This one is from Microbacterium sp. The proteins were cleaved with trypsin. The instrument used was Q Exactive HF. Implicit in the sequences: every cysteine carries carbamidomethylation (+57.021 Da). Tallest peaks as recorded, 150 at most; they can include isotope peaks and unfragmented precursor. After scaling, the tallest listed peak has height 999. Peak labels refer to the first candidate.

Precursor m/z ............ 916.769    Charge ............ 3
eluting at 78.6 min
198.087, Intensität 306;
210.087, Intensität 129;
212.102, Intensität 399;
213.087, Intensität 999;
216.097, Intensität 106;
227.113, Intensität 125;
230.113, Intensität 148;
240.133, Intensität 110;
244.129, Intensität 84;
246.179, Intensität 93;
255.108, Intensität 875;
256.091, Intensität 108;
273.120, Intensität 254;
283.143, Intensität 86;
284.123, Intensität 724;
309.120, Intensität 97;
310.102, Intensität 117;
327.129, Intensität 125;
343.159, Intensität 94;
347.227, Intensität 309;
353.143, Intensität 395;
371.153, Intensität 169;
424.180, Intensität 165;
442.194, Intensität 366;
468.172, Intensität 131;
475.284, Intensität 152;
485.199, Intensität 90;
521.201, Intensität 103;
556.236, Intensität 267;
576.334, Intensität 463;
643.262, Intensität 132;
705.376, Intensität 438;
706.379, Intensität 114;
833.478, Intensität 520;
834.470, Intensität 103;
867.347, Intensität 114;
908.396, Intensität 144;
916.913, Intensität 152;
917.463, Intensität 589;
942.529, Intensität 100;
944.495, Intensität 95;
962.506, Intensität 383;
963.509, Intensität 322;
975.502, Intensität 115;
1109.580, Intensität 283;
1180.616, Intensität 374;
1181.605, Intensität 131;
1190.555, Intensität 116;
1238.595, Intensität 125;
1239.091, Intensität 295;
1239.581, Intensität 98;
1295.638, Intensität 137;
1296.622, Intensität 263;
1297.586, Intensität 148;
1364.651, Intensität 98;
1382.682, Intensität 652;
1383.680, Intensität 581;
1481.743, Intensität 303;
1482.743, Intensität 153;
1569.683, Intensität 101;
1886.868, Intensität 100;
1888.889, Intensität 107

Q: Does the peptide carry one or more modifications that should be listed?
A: None to report.

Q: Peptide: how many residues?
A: 26 residues.

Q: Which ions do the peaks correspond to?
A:
246.179	y2+ +VK
347.227	y3+ +T
475.284	y5+ +GA
576.334	y6+ +T
705.376	y7+ +E
833.478	y8+ +K
962.506	y9+ +E
1109.580	y10+ +F
1180.616	y11+ +A
1295.638	y12+ +D
1382.682	y13+ +S
1481.743	y14+ +V
1238.595	y23++
273.120	b3+ +GTN
485.199	b5+ +PD
556.236	b6+ +A
643.262	b7+ +S
944.495	y9-H2O+
1364.651	y13-H2O+
255.108	b3-H2O+
256.091	b3-NH3+
353.143	b4-NH3+
468.172	b5-NH3+
198.087	int. TN-H2O
212.102	int. NP
213.087	int. PD
216.097	int. TN
230.113	int. ASA
244.129	int. DK
284.123	int. PDA
327.129	int. NPD
371.153	int. PDAS
442.194	int. PDASA
706.379	y7+ iso1
963.509	y9+ iso1
1239.091	y23++ iso1
1383.680	y13+ iso1
1482.743	y14+ iso1

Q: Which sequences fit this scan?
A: GTNPDASAFYDKVSDAFEKETGATVK
Match probability: 99%

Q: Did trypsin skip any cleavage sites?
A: It contains 2, located after K12 and K19.

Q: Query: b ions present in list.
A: b3, b5, b6 and b7.